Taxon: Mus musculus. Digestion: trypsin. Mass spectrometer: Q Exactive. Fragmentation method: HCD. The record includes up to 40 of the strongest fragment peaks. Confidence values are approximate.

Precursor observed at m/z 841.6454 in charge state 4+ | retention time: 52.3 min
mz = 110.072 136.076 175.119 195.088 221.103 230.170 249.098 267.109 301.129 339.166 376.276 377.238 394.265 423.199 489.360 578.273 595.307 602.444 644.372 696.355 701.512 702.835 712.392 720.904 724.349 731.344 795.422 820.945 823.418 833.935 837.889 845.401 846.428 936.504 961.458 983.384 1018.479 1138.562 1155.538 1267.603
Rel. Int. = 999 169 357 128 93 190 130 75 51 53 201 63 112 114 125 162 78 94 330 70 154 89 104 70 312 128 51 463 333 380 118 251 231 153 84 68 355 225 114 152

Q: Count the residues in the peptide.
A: Residues: 27.

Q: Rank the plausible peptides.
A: [TMT6plex]-FW[Dioxidation]EVISDEHGIDPTGTYHGDSDLQLDR - probable, 90%

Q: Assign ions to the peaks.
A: 110.07 is immonium H | 175.12 is y(1) | 1018.48 is y(9) | 823.42 is b(4) | 644.37 is y(5) | 724.35 is b(3) | 845.40 is b(12)(2+) | 846.43 is y(7) | 1138.56 is b(7) | 230.17 is intact tag | 136.08 is immonium Y | 578.27 is y(10)(2+) | 936.50 is b(5) | 1267.60 is b(8) | 249.10 is int(EH-H2O) | 195.09 is int(HG) | 731.34 is b(10)(2+) | 837.89 is y(15)(2+) | 423.20 is int(HGID) | 1155.54 is y(10) | 702.84 is b(9)(2+) | 961.46 is y(8) | 595.31 is b(2) | 267.11 is int(EH) | 696.36 is a(3) | 377.24 is b(1) | 301.13 is int(YH) | 795.42 is a(4)

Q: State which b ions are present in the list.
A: b1, b2, b3, b4, b5, b7, b8, b9, b10 and b12.

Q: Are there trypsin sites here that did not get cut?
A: No site was missed.

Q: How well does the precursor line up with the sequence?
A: Error -0.2 ppm vs. calculated m/z 841.6455.

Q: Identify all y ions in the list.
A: y1, y5, y7, y8, y9, y10 and y15.